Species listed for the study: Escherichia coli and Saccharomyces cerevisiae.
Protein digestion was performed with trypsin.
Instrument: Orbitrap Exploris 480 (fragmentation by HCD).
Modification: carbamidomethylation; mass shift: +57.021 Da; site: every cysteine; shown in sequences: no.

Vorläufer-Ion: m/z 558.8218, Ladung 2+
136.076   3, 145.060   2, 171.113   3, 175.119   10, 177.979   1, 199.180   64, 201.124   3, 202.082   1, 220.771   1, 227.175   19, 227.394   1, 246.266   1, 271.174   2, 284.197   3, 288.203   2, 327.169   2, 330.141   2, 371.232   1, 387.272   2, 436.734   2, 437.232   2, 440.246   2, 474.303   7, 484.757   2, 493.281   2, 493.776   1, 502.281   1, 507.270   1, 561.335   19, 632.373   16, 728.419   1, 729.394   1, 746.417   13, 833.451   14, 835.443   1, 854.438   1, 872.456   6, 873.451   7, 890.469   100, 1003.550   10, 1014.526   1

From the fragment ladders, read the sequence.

The precursor is at m/z 558.8218, its charge is 2+, and its neutral mass is 1115.629 Da.

Start at 19.018 (water plus a proton) and follow the y series from the C-terminus:
y1 175.119: +156.101 = R
y2 288.203: +113.084 = L/I
y3 387.272: +99.069 = V
y4 474.303: +87.031 = S
y5 561.335: +87.032 = S
y6 632.373: +71.038 = A
y7 746.417: +114.044 = N
y8 833.451: +87.034 = S
y9 890.469: +57.018 = G
y10 1003.550: +113.081 = L/I
Gap from the last y ion to MH+: 113.09 = L/I

The b series is read from the N-terminus and starts from a proton (1.007):
b2 227.175: +226.168 = a gap consistent with L/I + L/I
b3 284.197: +57.022 = G
b4 371.232: +87.035 = S

Spectrum assigned to LLGSNASSVIR (calc. 1115.630 Da). These steps cannot tell L from I.

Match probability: 0.99
Ions assigned:
145.060 internal GS
171.113 internal LG
175.119 y(1)
199.180 a(2)
202.082 internal SN
227.175 b(2)
271.174 y(2)-NH3
284.197 b(3)
288.203 y(2)
330.141 internal GSNA
371.232 b(4)
387.272 y(3)
436.734 y(9)-H2O²⁺
437.232 y(9)-H2O²⁺ iso1
474.303 y(4)
493.281 y(10)-H2O²⁺
502.281 y(10)²⁺
561.335 y(5)
632.373 y(6)
729.394 y(7)-NH3
746.417 y(7)
833.451 y(8)
872.456 y(9)-H2O
873.451 y(9)-NH3
890.469 y(9)
1003.550 y(10)